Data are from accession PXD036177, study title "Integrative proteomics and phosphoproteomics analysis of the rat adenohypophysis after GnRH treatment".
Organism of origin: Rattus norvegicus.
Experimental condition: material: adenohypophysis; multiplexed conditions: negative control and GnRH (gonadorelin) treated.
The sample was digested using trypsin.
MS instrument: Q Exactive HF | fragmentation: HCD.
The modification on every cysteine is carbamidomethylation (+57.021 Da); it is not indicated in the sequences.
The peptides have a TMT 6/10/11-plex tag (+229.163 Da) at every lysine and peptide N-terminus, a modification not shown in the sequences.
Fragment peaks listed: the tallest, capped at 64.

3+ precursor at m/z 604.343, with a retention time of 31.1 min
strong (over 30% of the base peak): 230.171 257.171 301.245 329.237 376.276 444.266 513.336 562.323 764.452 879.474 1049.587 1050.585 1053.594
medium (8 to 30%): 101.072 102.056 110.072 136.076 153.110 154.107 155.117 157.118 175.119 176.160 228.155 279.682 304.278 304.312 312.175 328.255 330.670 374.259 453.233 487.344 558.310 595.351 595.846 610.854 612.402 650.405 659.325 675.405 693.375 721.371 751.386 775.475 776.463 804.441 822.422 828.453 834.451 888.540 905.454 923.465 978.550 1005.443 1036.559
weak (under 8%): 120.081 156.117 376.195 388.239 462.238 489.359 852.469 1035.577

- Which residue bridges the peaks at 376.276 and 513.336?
  Gap of 137.060 observed, consistent with residue mass 137.059 for histidine (H).

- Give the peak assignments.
  y1 +K 376.276
y2 +H 513.336
y2^2+ 257.171
y3 +V 612.402
y4 +Y 775.475
y4^2+ 388.239
y5 +I 888.540
b4 751.386
b5 +A 822.422
b6 +T 923.465
b7 +I 1036.559
b6-18 905.454
immonium Q 101.072
immonium E 102.056
immonium H 110.072
immonium Y 136.076
cleaved tag 230.171

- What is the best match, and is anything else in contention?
  EYTQATIYVHK - 99%
Apparently also in the isolation window: FANIEEDTPSYHR (3+), giving y1 175.119, b3 562.323, y5 659.325, b4 675.405, b5 804.441